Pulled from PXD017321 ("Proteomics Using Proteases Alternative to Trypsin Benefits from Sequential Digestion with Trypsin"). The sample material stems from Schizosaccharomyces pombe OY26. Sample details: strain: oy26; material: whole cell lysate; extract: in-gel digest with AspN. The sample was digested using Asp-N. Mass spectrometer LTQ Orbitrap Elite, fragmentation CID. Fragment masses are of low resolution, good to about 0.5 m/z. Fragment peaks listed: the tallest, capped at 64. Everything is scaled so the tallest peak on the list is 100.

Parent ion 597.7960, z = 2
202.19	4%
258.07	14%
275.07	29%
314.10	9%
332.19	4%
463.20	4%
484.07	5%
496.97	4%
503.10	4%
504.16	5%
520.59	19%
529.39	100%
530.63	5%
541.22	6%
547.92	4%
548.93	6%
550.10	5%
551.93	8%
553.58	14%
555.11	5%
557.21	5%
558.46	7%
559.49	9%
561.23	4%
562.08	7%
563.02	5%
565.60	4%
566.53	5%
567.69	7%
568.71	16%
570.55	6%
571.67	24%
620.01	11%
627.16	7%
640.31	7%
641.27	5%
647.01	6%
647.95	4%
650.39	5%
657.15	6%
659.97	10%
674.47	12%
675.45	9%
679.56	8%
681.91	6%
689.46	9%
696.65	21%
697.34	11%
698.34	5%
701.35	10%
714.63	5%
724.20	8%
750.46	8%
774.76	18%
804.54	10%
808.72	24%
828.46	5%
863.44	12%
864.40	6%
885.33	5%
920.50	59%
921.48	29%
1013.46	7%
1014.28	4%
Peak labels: y4 = 463.20, y7 +MVG = 750.46, y9 +GI = 920.50, y10++ +H = 529.39, y2-NH3 or b2-NH3 = 258.07, b2 or y2 = 275.07, b3-H2O or y3-H2O = 314.10, y8 or b8 = 863.44, y9 M+1 = 921.48
Shortlist:
1. HHGIMVGMGQK (secure)
PTMs: none
Bonds covered: 4 of 10
Source protein: Actin (act1, P10989)
Residues: 40-50
Taxon: Schizosaccharomyces pombe
Peptide ends: one end was not made by the enzyme
Residues whose order the peaks leave open: G3-I4, M5-G7, M8-K11